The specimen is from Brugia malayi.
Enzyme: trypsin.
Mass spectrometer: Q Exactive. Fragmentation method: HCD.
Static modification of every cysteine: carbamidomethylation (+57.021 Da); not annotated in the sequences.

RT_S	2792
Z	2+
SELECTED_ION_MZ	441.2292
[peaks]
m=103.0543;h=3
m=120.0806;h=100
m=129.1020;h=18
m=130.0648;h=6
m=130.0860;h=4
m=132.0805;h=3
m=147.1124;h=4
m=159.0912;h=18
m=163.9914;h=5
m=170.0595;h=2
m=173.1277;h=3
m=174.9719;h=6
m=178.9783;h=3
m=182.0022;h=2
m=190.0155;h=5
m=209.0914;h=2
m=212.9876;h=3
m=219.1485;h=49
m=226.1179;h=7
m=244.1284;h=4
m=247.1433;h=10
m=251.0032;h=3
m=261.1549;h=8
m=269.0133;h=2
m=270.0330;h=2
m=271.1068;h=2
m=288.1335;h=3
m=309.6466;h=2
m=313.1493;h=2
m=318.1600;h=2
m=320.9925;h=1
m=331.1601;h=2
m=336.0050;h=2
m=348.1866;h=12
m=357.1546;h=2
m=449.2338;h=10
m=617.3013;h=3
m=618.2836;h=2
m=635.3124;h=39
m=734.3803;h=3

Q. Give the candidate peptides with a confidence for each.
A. FVWTSNK [0.99]

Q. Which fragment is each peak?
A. y1 at 147.1124, y2 at 261.1549, y3 at 348.1866, y4 at 449.2338, y5 at 635.3124, y5²⁺ at 318.1600, y6 at 734.3803, b2 at 247.1433, y1-H2O at 129.1020, y1-NH3 at 130.0860, y2-NH3 at 244.1284, y3-NH3 at 331.1601, y5-H2O at 617.3013, y5-NH3 at 618.2836, y5-NH3²⁺ at 309.6466, a2 at 219.1485, internal WT at 288.1335, imm F at 120.0806, imm W at 159.0912

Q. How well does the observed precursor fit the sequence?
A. The mass error is -0.5 ppm, as the calculated m/z is 441.2294.

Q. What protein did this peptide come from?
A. Protein disulfide-isomerase (Bma-pdi-3, A0A0J9Y434), residues 186 to 192; it is shared, with other genes numbering 2.

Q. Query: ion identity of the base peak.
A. Peak m/z 120.0806 -> imm F: the immonium ion of phenylalanine.

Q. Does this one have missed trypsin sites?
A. Missed cleavages: none.